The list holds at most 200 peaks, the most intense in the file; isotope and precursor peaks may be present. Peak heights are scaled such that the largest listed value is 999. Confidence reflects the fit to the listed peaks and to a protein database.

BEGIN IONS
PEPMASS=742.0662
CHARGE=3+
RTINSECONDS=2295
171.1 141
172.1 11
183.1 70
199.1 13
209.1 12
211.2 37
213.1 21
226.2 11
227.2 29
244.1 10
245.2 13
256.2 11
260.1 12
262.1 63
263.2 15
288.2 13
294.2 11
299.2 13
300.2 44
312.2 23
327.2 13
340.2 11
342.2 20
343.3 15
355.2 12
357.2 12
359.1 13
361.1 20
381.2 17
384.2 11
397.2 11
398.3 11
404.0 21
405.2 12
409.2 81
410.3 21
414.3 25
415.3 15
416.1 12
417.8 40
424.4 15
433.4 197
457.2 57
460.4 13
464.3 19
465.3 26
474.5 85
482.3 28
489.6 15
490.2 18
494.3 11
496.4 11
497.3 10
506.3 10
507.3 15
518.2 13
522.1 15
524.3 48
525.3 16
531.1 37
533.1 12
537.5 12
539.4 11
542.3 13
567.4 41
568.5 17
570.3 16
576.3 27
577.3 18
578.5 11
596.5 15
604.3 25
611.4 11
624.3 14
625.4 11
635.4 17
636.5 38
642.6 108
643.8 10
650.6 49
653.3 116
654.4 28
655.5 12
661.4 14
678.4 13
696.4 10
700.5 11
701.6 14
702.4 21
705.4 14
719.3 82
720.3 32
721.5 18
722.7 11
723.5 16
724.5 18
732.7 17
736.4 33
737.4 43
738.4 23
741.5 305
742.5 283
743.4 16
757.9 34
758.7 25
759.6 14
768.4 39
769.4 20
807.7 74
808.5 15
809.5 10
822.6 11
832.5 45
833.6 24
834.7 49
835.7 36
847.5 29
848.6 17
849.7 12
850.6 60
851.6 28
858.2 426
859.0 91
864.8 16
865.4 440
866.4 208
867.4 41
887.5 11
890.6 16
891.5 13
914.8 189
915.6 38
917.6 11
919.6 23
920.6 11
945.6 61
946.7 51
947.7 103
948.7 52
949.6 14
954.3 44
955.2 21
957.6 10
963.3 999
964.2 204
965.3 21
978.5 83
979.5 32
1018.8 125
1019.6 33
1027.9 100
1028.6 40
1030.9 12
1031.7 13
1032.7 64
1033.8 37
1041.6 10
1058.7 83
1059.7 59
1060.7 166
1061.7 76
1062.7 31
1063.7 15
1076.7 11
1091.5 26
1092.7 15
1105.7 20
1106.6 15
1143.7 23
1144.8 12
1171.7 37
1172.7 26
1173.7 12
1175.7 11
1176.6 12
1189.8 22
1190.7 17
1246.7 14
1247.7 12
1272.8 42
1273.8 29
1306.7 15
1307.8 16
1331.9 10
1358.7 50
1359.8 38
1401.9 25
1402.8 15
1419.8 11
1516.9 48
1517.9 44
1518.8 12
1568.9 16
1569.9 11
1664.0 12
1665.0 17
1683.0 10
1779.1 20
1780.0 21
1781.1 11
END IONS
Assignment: GIEPITVRPGILLPDEDFDK [99%]
Precursor mass error: -0.9 ppm
Measured neutral mass: 2223.177 Da
Ions assigned: 262.1 y2 +DK, 409.2 y3 +F, 524.3 y4 +D, 653.3 y5 +E, 768.4 y6 +D, 865.4 y7 +P, 433.4 y7(2+), 978.5 y8 +L, 1091.5 y9 +L, 1358.7 y12 +PGI, 757.9 y13(2+) +R, 807.7 y14(2+) +V, 858.2 y15(2+) +T, 914.8 y16(2+) +I, 963.3 y17(2+) +P, 642.6 y17(3+), 1027.9 y18(2+) +E, 171.1 b2 +GI, 300.2 b3 +E, 567.4 b11(2+), 1018.8 y18-18(2+), 945.6 b9-18, 410.3 y3+i, 525.3 y4+i, 654.4 y5+i, 769.4 y6+i, 866.4 y7+i, 979.5 y8+i, 1092.7 y9+i

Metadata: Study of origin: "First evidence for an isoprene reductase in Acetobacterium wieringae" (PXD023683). Sample conditions: organism: enrichment culture (Acetobacterium wieringae and Comamonas sp.); material: cells; medium: H2/bicarbonate minimal medium; treatment: no isoprene; time: 10 days. The digest was prepared with trypsin. Acquisition: HCD on Orbitrap Fusion Lumos. Fragments were measured at unit resolution, so match them within 0.5 m/z.